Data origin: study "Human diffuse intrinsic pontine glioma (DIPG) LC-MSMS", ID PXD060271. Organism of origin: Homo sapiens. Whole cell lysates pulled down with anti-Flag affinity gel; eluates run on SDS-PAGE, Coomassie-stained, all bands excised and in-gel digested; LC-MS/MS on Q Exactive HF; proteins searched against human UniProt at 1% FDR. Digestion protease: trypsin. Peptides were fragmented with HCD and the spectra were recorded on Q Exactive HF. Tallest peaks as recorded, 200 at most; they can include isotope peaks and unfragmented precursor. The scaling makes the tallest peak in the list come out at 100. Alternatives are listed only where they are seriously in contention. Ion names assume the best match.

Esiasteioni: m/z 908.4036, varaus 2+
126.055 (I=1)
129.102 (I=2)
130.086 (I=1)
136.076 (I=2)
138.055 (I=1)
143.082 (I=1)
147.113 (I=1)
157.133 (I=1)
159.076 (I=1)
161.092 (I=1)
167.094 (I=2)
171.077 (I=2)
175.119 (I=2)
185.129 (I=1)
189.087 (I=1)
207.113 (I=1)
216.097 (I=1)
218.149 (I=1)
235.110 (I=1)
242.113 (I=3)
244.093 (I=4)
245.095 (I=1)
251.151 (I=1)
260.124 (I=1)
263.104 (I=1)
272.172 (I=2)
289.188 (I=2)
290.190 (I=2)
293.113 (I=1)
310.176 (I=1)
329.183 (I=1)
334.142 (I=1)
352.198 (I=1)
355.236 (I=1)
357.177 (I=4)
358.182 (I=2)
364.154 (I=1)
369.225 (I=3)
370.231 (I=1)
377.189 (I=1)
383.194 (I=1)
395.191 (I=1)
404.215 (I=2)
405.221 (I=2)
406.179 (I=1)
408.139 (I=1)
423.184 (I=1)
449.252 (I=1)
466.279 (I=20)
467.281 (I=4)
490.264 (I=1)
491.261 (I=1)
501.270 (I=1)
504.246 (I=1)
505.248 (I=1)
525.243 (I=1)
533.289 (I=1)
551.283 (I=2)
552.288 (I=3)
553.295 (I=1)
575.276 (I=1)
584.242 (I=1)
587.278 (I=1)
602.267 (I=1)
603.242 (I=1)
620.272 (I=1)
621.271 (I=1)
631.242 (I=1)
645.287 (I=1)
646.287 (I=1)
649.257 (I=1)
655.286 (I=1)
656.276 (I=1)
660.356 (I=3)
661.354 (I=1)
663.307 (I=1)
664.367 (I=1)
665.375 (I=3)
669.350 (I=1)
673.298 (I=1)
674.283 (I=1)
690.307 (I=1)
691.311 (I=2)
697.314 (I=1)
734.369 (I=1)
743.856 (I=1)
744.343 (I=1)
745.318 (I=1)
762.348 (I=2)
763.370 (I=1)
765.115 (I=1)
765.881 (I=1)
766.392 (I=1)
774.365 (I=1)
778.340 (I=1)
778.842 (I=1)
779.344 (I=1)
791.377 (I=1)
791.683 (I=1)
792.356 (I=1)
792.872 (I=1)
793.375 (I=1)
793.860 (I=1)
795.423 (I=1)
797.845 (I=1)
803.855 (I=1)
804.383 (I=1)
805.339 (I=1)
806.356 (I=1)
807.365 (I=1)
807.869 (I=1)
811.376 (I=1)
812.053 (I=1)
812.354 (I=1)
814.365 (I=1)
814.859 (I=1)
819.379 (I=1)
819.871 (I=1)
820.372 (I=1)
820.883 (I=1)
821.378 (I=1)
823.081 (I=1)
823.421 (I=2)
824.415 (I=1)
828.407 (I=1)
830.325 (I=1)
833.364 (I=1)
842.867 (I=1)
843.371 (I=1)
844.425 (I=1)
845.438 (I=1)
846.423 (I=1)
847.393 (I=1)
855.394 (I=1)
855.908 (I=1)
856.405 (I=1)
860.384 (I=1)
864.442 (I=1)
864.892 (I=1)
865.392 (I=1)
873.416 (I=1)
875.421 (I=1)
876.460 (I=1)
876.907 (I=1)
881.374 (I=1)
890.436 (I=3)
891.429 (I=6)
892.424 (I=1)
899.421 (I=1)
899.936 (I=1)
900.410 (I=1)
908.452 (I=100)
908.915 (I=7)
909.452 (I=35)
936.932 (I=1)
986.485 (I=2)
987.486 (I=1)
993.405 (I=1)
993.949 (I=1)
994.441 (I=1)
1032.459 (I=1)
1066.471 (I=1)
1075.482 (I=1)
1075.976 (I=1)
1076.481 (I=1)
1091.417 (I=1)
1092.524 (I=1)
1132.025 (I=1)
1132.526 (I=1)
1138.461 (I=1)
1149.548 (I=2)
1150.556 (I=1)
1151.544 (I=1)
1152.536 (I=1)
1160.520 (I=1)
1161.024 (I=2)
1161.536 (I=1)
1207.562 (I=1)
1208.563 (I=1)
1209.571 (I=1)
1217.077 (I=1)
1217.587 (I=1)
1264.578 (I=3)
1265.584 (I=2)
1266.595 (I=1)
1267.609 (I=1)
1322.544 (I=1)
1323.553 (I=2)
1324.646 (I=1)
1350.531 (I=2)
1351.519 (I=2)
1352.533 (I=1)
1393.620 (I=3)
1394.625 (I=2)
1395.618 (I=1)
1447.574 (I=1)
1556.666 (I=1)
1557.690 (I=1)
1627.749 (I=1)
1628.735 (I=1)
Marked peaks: 466.279 y4; 467.281 y4 isotope; 242.113 b3-H2O; 1393.620 y10; 369.225 y3; 1264.578 y9; 660.356 y5; 1350.531 b10; 823.421 y6; 1149.548 y8; 175.119 y1; 136.076 imm. Y; 1394.625 y10 isotope; 986.485 y7; 171.077 b2-H2O; 272.172 y2; 1265.584 y9 isotope; 1150.556 y8 isotope; 1556.666 y11; 260.124 b3; 987.486 y7 isotope; 779.344 y11++ isotope; 778.842 y11++; 1266.595 y9 2nd isotope; 661.354 y5 isotope; 449.252 y4-NH3; 814.365 y12++; 189.087 b2; 207.113 int AY-CO; 1395.618 y10 2nd isotope; 865.392 y13++ isotope; 697.314 y10++; 575.276 y8++; 830.325 b7; 864.892 y13++; 370.231 y3 isotope; 293.113 int YE; 423.184 b4; 395.191 a4; 408.139 int YED; 1267.609 y9 3rd isotope; 649.257 b6-H2O; 1447.574 b11; 235.110 int AY; 352.198 y3-NH3; 161.092 a2
Call: STAYEDYYYH(cam)PPPR (confidence 90%)
Mods: carbamidomethylation on H10
Molecular formula: C84H110N20O26
Error: +1.4 ppm
Explained intensity: 23%
Cleavages seen: 13 of 13
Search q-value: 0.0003
Protein: Heterogeneous nuclear ribonucleoprotein R (HNRNPR, O43390)
Species: Homo sapiens
Precursor neutral mass: 1814.793 Da
Stretches of unproven order: none